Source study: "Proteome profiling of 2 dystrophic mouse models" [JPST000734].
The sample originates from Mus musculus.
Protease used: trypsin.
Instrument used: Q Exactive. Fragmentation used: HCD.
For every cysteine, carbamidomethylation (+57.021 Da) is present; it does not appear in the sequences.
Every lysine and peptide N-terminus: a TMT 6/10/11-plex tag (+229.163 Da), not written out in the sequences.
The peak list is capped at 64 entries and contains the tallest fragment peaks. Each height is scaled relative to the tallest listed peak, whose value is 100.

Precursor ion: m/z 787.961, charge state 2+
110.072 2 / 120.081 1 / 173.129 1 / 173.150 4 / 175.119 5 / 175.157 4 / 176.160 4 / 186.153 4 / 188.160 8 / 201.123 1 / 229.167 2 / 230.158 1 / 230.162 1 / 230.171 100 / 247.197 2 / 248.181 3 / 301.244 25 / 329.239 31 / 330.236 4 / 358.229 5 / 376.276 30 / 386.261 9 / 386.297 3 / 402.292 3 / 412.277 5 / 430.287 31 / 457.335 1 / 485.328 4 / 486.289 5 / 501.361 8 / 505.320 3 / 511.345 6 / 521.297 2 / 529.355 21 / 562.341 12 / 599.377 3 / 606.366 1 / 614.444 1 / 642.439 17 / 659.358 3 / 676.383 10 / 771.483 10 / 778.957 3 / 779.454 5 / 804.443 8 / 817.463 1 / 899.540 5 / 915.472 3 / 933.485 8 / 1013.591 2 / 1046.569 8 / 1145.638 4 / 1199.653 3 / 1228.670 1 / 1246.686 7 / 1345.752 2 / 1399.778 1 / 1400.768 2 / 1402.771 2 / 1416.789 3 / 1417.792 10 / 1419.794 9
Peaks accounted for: 376.276 = y1 | 505.320 = y2 | 562.341 = y3 | 676.383 = y4 | 804.443 = y5 | 933.485 = y6 | 1046.569 = y7 | 1145.638 = y8 | 1246.686 = y9 | 329.239 = b1 | 430.287 = b2 | 529.355 = b3 | 642.439 = b4 | 771.483 = b5 | 899.540 = b6 | 1013.591 = b7 | 1199.653 = b9 | 659.358 = y4-NH3 | 915.472 = y6-H2O | 1228.670 = y9-H2O | 412.277 = b2-H2O | 511.345 = b3-H2O | 301.244 = a1 | 402.292 = a2 | 501.361 = a3 | 614.444 = a4 | 778.957 = p-H2O 2+ | 779.454 = p-NH3 2+ | 173.129 = TV-CO internal | 201.123 = TV internal | 230.171 = whole tag
Best hit: VTVLEQNGEK
Posterior probability: 99%
PTMs: only the fixed ones
Chemical formula: C63[13C]8H121N15[15N]2O22
Theoretical neutral mass: 1573.9081 Da
Matched intensity: 78%
Bond coverage: 9 of 9
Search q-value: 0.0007
Observed mass: 1573.907 Da